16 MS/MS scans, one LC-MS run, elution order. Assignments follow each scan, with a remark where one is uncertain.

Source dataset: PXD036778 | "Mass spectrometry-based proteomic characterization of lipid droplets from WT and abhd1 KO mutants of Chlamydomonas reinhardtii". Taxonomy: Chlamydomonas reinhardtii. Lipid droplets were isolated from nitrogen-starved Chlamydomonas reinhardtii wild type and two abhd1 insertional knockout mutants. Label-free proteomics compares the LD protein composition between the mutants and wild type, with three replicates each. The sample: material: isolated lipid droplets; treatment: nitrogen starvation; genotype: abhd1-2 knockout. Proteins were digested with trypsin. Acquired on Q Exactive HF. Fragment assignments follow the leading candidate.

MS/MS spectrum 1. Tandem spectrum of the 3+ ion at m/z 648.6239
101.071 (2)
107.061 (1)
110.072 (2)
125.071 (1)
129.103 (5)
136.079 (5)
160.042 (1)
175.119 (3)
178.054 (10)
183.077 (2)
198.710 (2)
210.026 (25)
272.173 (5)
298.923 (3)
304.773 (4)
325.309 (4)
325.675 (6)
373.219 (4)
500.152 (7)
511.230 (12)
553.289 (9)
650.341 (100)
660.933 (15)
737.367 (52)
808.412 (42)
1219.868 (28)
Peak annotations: 101.071: a_2, 110.072: imm. H, 136.079: imm. Y, 175.119: y_1, 272.173: y_2, 325.675: y_6^2, 511.230: b_8-H2O, 553.289: y_5, 650.341: y_6, 737.367: y_7, 808.412: y_8
Match: AGGGGTGAYGN(deam)GSQASPSGHPR
Assignment confidence: 0.85
Lower-ranked matches: AGGGGTGAYGNGSQ(deam)ASPSGHPR, probability 0.05

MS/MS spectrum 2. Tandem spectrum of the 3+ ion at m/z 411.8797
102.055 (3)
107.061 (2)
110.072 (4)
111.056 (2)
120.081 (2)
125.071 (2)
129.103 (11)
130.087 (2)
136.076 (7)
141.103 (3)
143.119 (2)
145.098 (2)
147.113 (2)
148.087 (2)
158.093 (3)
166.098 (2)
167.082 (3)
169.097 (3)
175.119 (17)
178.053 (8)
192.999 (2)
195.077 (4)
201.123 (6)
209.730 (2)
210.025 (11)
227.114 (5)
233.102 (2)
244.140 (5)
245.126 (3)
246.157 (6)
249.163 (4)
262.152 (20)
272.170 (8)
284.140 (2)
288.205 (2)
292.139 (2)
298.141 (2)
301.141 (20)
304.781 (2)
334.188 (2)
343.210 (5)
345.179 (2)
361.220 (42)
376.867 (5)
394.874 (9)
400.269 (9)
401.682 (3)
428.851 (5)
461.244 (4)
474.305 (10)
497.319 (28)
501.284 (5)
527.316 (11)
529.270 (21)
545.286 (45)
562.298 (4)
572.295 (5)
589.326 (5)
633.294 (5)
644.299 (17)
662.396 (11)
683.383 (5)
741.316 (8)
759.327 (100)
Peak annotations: 102.055: imm. E, 158.093: y_1-NH3, 175.119: y_1, 227.114: b_2-NH3, 244.140: b_2, 245.126: y_2-NH3, 262.152: y_2, 343.210: b_3, 361.220: y_3, 474.305: y_4, 529.270: b_5, 589.326: y_5, 644.299: b_6, 741.316: b_7-H2O, 759.327: b_7
Match: SRVGEDDLVSR isolated at M+1
Assignment confidence: 0.99

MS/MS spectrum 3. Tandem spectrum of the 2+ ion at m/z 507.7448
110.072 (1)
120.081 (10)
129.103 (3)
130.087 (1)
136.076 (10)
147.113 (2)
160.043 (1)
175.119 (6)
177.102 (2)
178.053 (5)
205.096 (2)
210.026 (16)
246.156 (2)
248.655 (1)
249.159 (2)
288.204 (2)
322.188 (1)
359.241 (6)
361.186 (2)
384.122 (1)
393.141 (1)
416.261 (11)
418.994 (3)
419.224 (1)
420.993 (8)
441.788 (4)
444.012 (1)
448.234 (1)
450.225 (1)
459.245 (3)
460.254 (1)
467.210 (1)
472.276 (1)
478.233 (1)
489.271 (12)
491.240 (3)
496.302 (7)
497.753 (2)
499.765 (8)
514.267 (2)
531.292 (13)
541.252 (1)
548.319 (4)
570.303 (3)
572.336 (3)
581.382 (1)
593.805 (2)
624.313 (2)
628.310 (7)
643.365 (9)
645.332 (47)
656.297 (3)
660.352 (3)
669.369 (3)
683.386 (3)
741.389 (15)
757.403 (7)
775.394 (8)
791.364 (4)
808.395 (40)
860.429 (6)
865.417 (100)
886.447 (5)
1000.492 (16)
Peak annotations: 120.081: imm. F, 136.076: imm. Y, 175.119: y_1, 177.102: a_2, 205.096: b_2, 288.204: y_2, 393.141: int(YND), 416.261: y_3, 514.267: y_4-NH3, 531.292: y_4, 628.310: y_5-NH3, 645.332: y_5, 791.364: y_6-NH3, 808.395: y_6, 865.417: y_7
Match: FGYNDQLR isolated at M+2
Assignment confidence: 0.90

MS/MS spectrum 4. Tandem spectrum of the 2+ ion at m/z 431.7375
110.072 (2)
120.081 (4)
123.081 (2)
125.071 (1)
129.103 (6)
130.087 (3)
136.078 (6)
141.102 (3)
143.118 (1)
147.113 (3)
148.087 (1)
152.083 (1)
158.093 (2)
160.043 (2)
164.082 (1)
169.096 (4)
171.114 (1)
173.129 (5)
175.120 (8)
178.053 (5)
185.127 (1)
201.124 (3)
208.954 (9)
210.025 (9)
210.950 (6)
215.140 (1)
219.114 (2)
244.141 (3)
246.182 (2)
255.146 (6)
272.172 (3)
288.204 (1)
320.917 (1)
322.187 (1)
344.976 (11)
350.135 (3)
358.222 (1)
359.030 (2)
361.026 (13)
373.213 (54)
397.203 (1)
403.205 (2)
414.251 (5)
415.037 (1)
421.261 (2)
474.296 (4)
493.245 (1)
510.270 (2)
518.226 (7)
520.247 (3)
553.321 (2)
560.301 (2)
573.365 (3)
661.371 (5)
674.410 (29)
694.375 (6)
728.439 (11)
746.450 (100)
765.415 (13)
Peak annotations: 120.081: imm. F, 129.103: y_1-H2O, 130.087: y_1-NH3, 141.102: a_2, 147.113: y_1, 169.096: b_2, 246.182: y_2, 403.205: b_4, 518.226: b_5, 694.375: y_6, 765.415: y_7
Match: PAFSDVVK
Assignment confidence: 0.85
Lower-ranked matches: none of these, probability 0.15

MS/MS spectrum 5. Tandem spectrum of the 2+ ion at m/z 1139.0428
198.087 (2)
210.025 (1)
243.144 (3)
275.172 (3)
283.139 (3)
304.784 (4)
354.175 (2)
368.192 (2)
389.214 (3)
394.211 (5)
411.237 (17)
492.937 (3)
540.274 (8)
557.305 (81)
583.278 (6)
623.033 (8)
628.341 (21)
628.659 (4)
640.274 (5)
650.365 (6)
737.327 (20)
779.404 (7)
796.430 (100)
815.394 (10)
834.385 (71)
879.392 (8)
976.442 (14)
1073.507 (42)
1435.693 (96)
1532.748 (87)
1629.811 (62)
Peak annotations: 198.087: b_3-H2O, 243.144: int(NK), 275.172: y_2, 283.139: int(PAN), 354.175: int(APAN), 368.192: b_5-H2O, 389.214: y_3, 394.211: int(PPQA), 411.237: int(PANK), 540.274: y_5-NH3, 557.305: y_5, 628.341: y_6, 640.274: int(PPQAMD), 779.404: y_8-NH3, 796.430: y_8, 815.394: y_16^2, 1435.693: y_14, 1532.748: y_15, 1629.811: y_16
Match: GSAVAM(ox)GGPPPPQAMDPAAPANKQ isolated at M+1
Assignment confidence: 0.90

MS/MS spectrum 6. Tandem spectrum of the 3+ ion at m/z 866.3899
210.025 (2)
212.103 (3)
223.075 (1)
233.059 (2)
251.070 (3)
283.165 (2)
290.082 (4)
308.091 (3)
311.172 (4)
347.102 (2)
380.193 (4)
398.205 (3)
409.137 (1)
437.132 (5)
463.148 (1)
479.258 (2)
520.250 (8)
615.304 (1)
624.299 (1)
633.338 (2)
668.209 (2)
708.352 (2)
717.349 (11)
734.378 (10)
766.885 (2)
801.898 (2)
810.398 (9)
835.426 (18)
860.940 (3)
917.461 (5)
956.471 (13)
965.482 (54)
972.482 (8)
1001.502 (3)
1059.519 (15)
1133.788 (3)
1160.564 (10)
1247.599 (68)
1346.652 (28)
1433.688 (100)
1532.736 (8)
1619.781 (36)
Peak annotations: 212.103: int(PN), 223.075: a_2, 233.059: b_2-H2O, 251.070: b_2, 290.082: b_3-H2O, 308.091: b_3, 311.172: int(PNV), 347.102: int(GEC(cam)), 398.205: int(PNVS), 409.137: a_4, 437.132: b_4, 520.250: y_6, 615.304: y_13-H2O^2, 624.299: y_13^2, 633.338: y_7, 668.209: b_6, 708.352: y_15-H2O^2, 717.349: y_15^2, 734.378: y_8, 766.885: y_16^2, 801.898: y_17-NH3^2, 810.398: y_17^2, 835.426: y_9, 956.471: y_20-H2O^2, 965.482: y_20^2, 972.482: y_10, 1059.519: y_11, 1160.564: y_12, 1247.599: y_13, 1346.652: y_14, 1433.688: y_15, 1532.736: y_16, 1619.781: y_17
Match: M(diox)SGEC(cam)APNVSVSVSTSHTTISGGGSR
Assignment confidence: 0.80
Lower-ranked matches: none of these, probability 0.20

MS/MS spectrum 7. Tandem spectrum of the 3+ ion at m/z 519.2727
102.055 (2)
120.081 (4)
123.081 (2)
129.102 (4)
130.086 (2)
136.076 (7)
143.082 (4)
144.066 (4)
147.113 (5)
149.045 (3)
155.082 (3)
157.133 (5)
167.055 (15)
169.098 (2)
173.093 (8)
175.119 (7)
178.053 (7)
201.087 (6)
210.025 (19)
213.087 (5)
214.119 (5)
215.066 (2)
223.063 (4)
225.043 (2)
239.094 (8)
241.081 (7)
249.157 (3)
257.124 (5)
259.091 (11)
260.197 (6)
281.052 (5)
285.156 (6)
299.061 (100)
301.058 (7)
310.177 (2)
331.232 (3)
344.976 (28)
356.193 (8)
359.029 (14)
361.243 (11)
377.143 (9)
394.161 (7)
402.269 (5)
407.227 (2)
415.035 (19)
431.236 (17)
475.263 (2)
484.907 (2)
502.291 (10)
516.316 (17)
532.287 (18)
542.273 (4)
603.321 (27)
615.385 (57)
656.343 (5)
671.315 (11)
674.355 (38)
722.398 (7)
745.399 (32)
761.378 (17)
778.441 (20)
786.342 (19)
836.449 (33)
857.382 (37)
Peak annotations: 102.055: imm. E, 129.102: y_1-H2O, 130.086: y_1-NH3, 143.082: b_2, 147.113: y_1, 214.119: b_3, 260.197: y_2, 285.156: b_4, 356.193: b_5, 674.355: y_6-H2O
Match: AAAAAAGLHEEVM(ox)GLK isolated at M+1
Assignment confidence: 0.45
Lower-ranked matches: none of these, probability 0.55

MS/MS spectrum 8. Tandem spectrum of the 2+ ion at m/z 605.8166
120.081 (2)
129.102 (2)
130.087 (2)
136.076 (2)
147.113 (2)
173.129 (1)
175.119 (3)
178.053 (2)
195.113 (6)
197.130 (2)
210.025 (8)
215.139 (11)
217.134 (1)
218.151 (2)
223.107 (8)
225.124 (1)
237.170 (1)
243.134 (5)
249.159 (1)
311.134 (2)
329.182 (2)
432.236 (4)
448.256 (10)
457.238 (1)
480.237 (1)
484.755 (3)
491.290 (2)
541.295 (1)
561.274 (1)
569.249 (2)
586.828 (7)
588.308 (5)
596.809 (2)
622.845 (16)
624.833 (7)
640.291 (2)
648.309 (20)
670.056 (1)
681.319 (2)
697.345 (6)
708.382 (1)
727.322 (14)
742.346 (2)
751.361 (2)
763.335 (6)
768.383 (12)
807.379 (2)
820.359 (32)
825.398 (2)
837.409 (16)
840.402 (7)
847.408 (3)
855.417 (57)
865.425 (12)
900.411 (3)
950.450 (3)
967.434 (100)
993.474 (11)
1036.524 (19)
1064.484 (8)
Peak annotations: 129.102: y_1-H2O, 130.087: y_1-NH3, 147.113: y_1, 215.139: a_2, 218.151: y_2, 225.124: b_2-H2O, 243.134: b_2, 329.182: y_3-NH3, 484.755: y_9^2, 541.295: y_10^2, 596.809: precursor-H2O^2, 697.345: y_6, 751.361: y_7-NH3, 768.383: y_7, 837.409: y_8-H2O, 847.408: b_8-H2O, 855.417: y_8, 865.425: b_8, 993.474: b_9
Match: ELLSASLEQAK with a sodium ion in place of a proton (+21.982 Da) (unlocalised)
Assignment confidence: 0.90

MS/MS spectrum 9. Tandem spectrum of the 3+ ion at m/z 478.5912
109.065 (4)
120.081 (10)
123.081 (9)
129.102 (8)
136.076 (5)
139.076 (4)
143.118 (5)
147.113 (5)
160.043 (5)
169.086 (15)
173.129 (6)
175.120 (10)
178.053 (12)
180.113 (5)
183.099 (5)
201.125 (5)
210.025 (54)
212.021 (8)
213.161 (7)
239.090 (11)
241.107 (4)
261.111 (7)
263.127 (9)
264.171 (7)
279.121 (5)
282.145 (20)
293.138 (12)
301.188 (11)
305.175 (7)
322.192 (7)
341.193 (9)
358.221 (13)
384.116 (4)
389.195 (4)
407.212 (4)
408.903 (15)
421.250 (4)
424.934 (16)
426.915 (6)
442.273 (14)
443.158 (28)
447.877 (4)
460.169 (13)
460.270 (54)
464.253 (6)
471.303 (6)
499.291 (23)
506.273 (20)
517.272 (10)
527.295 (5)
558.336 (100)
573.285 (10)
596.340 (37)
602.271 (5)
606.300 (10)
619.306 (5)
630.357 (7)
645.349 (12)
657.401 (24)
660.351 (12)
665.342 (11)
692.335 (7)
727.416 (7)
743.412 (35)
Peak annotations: 129.102: y_1-H2O, 136.076: imm. Y, 143.118: a_2, 147.113: y_1, 301.188: y_3, 464.253: y_4, 660.351: y_12^2
Match: LGNLEAGKWYPGK isolated at M+1
Assignment confidence: 0.30
Lower-ranked matches: none of these, probability 0.70

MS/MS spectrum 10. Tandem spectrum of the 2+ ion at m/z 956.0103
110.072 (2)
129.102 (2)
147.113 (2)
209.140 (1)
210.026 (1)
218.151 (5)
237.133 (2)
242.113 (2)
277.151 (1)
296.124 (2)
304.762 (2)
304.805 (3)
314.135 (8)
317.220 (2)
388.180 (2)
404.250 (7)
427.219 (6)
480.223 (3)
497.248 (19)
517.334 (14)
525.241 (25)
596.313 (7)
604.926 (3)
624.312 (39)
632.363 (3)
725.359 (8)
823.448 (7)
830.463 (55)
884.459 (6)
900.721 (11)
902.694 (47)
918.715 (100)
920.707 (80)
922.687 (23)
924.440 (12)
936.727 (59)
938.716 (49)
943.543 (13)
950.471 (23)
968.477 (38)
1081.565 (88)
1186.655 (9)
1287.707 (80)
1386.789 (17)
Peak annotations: 110.072: imm. H, 129.102: y_1-H2O, 147.113: y_1, 209.140: int(HV-CO), 218.151: y_2, 237.133: int(HV), 242.113: b_3-H2O, 296.124: int(PTD-H2O), 314.135: int(PTD), 317.220: y_3, 388.180: b_4, 404.250: y_4, 427.219: int(LPTD), 497.248: a_5, 517.334: y_5, 525.241: b_5, 596.313: a_6, 624.312: b_6, 632.363: y_6, 725.359: b_7, 830.463: y_8, 943.543: y_9, 950.471: b_9-H2O, 968.477: b_9, 1081.565: b_10, 1186.655: y_11, 1287.707: y_12, 1386.789: y_13
Match: STAQHVTSK(fo)LPTDLSVAK
Assignment confidence: 0.60
Lower-ranked matches: STAQHVTS(fo)KLPTDLSVAK, probability 0.25
These differ only in where the modification sits.

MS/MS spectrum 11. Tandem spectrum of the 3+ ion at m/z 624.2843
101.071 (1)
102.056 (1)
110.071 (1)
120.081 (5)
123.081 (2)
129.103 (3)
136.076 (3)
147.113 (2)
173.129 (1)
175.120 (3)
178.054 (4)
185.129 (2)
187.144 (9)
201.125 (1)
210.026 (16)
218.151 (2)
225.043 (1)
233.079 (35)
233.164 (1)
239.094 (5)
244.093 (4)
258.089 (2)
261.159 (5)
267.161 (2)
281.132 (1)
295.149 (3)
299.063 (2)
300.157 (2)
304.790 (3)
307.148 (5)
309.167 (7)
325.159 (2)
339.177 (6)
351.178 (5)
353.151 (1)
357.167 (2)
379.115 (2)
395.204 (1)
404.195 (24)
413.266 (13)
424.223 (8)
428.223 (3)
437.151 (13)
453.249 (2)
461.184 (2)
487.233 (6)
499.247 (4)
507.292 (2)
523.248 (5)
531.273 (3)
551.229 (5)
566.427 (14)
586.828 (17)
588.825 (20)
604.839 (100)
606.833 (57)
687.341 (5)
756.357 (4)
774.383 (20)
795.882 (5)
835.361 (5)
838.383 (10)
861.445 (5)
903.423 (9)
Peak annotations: 101.071: imm. Q, 102.056: imm. E, 120.081: imm. F, 129.103: y_1-H2O, 147.113: y_1, 185.129: b_2, 300.157: b_3, 307.148: y_2, 404.195: y_3, 487.233: y_4-CH4SO, 499.247: b_5, 551.229: y_4, 756.357: b_7, 774.383: y_7-CH4SO, 838.383: y_7, 903.423: b_8
Match: ALDQAEQFESSIM(ox)PC(cam)K isolated at M+1
Assignment confidence: 0.90

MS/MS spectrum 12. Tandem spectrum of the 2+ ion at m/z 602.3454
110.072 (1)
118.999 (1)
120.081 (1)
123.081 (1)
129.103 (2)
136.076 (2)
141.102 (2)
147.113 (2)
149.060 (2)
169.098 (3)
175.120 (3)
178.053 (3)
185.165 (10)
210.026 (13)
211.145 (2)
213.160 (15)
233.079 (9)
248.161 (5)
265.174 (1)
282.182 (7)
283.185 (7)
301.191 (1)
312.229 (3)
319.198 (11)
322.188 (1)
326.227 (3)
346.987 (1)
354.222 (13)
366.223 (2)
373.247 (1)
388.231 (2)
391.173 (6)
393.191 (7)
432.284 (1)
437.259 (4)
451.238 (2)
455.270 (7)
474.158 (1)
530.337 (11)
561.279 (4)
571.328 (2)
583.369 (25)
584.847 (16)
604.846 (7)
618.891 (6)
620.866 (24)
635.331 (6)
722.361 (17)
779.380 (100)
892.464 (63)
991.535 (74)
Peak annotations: 175.120: y_1, 185.165: a_2, 213.160: b_2, 312.229: b_3, 388.231: y_4, 561.279: y_5-NH3, 635.331: y_6, 722.361: y_7, 779.380: y_8, 892.464: y_9, 991.535: y_10
Match: LVVLGSGW(kyn)AAAR
Assignment confidence: 0.90

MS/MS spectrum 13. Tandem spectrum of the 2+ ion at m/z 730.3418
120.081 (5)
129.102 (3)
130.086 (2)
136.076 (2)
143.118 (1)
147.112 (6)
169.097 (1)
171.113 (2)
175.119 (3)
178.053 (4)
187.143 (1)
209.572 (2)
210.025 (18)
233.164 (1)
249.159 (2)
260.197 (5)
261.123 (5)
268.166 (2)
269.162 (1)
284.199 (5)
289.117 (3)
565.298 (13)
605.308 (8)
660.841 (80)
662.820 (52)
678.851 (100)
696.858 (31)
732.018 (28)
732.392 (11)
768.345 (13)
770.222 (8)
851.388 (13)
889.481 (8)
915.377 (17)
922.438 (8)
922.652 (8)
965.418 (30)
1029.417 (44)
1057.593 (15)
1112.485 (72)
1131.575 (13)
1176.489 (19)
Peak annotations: 120.081: imm. F, 129.102: y_1-H2O, 130.086: y_1-NH3, 143.118: a_2, 147.112: y_1, 171.113: b_2, 260.197: y_2, 284.199: b_3, 605.308: y_5, 768.345: y_6, 915.377: y_7, 965.418: y_8-CH4SO, 1029.417: y_8, 1112.485: y_9-CH4SO, 1176.489: y_9
Match: LGIFNM(ox)M(diox)SEELK
Assignment confidence: 0.90

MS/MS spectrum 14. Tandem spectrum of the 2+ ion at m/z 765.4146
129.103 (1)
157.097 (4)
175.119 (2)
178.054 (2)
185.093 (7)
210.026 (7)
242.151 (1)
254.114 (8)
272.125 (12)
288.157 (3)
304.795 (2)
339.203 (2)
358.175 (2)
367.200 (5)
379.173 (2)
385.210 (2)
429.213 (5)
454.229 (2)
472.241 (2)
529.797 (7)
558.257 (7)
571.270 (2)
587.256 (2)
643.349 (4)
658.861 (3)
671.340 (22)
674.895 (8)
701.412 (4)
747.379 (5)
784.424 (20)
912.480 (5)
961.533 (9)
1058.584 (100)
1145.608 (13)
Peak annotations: 129.103: y_1-H2O, 157.097: a_2, 185.093: b_2, 242.151: int(IQ), 254.114: b_3-H2O, 272.125: b_3, 288.157: int(SLS), 358.175: int(PPY), 367.200: b_4-H2O, 385.210: b_4, 429.213: int(PPYA), 454.229: b_5-H2O, 472.241: b_5, 529.797: y_9^2, 558.257: int(PPYAE), 671.340: int(PPYAEL), 701.412: y_6, 961.533: y_8, 1058.584: y_9, 1145.608: y_10
Match: (+26)-SASLSPPYAELIQK
Assignment confidence: 0.35
Lower-ranked matches: none of these, probability 0.65

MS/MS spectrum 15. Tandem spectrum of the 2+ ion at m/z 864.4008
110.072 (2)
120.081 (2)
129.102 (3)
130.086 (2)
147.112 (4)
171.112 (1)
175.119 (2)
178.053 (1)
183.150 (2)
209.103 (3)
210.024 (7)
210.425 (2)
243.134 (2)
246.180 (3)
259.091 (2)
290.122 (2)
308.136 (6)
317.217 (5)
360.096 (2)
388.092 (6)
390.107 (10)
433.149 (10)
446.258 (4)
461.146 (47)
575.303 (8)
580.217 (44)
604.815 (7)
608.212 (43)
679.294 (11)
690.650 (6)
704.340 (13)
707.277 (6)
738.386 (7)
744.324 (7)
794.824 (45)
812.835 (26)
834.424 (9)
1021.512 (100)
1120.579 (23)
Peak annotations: 110.072: imm. H, 120.081: imm. F, 129.102: y_1-H2O, 130.086: y_1-NH3, 147.112: y_1, 171.112: int(AV), 209.103: int(HA), 243.134: int(LE), 246.180: y_2, 259.091: int(EE), 317.217: y_3, 360.096: int(C(triox)HA), 390.107: b_3, 433.149: a_4, 446.258: y_4, 461.146: b_4, 575.303: y_5, 580.217: a_5, 608.212: b_5, 704.340: y_6, 707.277: b_6, 738.386: y_13^2, 1021.512: y_9, 1120.579: y_10
Match: TC(triox)HAFVGFLEEEAVK
Assignment confidence: 0.85
Lower-ranked matches: none of these, probability 0.15

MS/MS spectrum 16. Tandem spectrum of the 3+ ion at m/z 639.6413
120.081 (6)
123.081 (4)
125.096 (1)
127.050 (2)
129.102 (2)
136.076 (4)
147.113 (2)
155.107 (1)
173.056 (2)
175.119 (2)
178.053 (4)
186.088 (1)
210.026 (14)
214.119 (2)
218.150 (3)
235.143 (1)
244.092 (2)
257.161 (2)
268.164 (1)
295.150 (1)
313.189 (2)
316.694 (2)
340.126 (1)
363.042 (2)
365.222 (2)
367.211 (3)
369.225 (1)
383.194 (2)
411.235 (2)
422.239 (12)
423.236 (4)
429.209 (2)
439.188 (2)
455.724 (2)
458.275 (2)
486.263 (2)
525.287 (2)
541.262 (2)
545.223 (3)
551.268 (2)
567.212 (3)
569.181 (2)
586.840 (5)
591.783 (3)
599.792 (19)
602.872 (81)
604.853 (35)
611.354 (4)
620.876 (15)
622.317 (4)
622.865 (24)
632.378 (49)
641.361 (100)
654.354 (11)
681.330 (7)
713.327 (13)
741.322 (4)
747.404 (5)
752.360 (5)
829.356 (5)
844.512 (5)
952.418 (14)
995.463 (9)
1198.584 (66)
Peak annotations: -
Match: unidentified